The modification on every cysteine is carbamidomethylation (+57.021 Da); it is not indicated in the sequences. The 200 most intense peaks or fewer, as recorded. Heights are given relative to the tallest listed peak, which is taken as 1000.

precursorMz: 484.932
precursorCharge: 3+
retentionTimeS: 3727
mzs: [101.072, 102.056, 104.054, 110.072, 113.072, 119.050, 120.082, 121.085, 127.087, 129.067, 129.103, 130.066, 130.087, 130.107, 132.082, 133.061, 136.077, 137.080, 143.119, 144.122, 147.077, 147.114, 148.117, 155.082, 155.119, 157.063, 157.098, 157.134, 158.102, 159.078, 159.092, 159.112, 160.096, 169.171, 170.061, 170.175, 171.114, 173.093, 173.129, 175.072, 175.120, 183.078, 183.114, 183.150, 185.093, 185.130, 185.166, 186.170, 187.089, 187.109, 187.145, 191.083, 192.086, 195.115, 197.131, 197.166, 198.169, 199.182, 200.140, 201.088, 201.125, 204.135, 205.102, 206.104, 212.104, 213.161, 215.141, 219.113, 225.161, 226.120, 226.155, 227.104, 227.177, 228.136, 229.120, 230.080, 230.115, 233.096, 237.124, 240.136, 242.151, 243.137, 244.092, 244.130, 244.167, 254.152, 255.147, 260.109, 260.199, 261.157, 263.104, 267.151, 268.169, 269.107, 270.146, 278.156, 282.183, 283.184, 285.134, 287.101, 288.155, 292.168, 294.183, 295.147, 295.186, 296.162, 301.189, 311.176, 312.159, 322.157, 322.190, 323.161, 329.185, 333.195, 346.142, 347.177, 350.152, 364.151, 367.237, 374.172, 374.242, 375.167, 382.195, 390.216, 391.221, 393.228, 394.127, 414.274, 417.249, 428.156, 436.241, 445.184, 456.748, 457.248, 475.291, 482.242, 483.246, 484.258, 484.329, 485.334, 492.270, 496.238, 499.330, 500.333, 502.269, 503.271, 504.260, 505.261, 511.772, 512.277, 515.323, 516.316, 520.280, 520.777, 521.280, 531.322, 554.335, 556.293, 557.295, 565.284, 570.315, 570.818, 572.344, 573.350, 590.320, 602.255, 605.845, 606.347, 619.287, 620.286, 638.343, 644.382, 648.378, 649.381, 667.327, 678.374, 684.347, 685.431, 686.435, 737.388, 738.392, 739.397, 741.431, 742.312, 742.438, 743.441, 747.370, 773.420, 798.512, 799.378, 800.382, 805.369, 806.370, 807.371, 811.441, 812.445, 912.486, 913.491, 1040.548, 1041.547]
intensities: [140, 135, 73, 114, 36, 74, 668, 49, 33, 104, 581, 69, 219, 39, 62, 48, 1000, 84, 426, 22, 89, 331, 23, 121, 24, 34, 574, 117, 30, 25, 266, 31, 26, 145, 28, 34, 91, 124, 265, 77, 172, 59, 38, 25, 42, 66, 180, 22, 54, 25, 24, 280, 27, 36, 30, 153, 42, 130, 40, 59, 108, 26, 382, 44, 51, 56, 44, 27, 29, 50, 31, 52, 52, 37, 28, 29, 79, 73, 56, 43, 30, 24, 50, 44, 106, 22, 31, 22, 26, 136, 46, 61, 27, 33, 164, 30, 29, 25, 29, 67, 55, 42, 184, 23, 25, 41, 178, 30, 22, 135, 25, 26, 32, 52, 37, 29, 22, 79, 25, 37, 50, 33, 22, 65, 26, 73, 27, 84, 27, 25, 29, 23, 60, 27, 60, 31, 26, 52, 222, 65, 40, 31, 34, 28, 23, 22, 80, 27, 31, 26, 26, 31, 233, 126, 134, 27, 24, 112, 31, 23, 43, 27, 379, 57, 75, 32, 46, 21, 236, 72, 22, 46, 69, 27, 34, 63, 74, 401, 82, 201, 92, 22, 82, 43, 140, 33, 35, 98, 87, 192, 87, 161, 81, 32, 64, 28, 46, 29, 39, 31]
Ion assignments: 102.056 a1, 120.082 Imm-F, 121.085 Imm-F M+1, 129.103 y1-18, 130.087 y1-17, 130.107 y1-18 M+1, 136.077 Imm-Y, 137.080 Imm-Y M+1, 147.114 y1, 148.117 y1 M+1, 173.093 a2, 183.078 b2-18, 201.088 b2, 212.104 internal GAT-18, 228.136 internal VGA, 230.115 internal GAT, 294.183 y2, 295.186 y2 M+1, 296.162 b3-18, 329.185 internal VGAT, 374.172 internal PEF, 456.748 y7(2+), 457.248 y7(2+) M+1, 492.270 y8(2+), 502.269 y4-18, 511.772 y9-18(2+), 512.277 y9-18(2+) M+1, 520.280 y4, 521.280 y4 M+1, 570.315 y10(2+), 570.818 y10(2+) M+1, 648.378 y5, 649.381 y5 M+1, 811.441 y6, 812.445 y6 M+1, 912.486 y7, 913.491 y7 M+1, 1040.548 y9, 1041.547 y9 M+1
Peptide call: EALVGATYKPEFK (confidence 0.99)
Mods: none; Theoretical neutral mass: 1451.7660 Da; Share of listed intensity explained: 29%; Bonds covered: 10 of 12; Residues the ladder does not order: E1-A2, P10-E11
Probable co-eluting peptide: YWDNGWK [z=2] - 333.195 y2, 350.152 b2, 390.216 y3, 504.260 y4, 619.287 y5, 805.369 y6

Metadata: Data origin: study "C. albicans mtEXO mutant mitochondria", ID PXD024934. Source organism: Candida albicans. The protease here was trypsin. Fragment spectra were generated by HCD and measured on LTQ Orbitrap Elite.